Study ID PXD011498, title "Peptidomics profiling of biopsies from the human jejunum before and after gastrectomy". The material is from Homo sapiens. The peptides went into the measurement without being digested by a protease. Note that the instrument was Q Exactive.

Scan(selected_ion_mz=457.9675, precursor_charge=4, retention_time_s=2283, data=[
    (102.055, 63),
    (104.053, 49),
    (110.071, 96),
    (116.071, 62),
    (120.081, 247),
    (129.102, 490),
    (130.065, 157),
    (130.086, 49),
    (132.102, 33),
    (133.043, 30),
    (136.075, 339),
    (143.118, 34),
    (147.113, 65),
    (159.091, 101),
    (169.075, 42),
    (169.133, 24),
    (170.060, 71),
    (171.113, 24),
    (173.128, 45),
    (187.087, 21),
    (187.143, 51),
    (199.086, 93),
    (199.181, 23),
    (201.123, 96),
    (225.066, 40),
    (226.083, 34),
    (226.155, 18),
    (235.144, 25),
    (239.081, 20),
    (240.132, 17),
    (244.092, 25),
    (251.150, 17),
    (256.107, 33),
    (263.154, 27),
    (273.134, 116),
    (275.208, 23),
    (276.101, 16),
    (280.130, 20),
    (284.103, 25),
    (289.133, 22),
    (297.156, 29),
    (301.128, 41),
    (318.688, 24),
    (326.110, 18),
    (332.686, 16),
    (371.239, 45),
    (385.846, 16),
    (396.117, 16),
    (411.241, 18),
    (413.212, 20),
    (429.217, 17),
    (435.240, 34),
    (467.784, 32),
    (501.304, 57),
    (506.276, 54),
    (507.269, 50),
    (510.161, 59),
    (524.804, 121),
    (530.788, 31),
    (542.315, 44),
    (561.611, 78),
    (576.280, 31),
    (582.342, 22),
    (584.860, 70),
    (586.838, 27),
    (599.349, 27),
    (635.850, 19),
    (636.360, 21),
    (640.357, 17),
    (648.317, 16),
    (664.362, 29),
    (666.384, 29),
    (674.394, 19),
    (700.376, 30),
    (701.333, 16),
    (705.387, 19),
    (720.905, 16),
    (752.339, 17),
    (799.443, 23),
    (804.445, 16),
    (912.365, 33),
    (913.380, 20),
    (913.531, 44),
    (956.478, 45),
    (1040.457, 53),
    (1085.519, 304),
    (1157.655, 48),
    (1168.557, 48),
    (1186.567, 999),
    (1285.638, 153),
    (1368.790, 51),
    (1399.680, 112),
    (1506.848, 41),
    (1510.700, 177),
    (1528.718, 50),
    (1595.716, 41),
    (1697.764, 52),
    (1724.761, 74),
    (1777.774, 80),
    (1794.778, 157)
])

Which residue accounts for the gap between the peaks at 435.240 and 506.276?
A residue mass of 71.037, that of alanine (A), matches the observed gap of 71.036.

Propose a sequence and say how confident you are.
  NWENVTERYMAC[Carbamidomethyl]KK (0.98)

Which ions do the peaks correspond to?
  102.055 imm E
  104.053 imm M
  129.102 y1-H2O
  130.086 y1-NH3
  133.043 imm C(cam)
  136.075 imm Y
  147.113 y1
  159.091 imm W
  173.128 int VT-CO
  201.123 int VT
  226.083 int EN-H2O
  244.092 int EN
  273.134 a2
  275.208 y2
  284.103 b2-NH3
  289.133 int C[Carbamidomethyl]K
  301.128 b2
  429.217 y10+++
  435.240 y3
  506.276 y4
  956.478 y7
  1085.519 y8
  1168.557 y9-H2O
  1186.567 y9
  1285.638 y10
  1399.680 y11
  1510.700 y12-H2O
  1528.718 y12
  1697.764 y13-NH3

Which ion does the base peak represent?
The annotation at m/z 1186.567 is y9, which stands for the last 9 residues (TERYMACKK), charge 1+.

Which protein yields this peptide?
Superoxide dismutase [Mn], mitochondrial (SOD2, P04179), residues 209 to 222.

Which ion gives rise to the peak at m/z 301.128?
The peak at m/z 301.128 is the ion b2, which here means the first 2 residues (NW), charge 1+.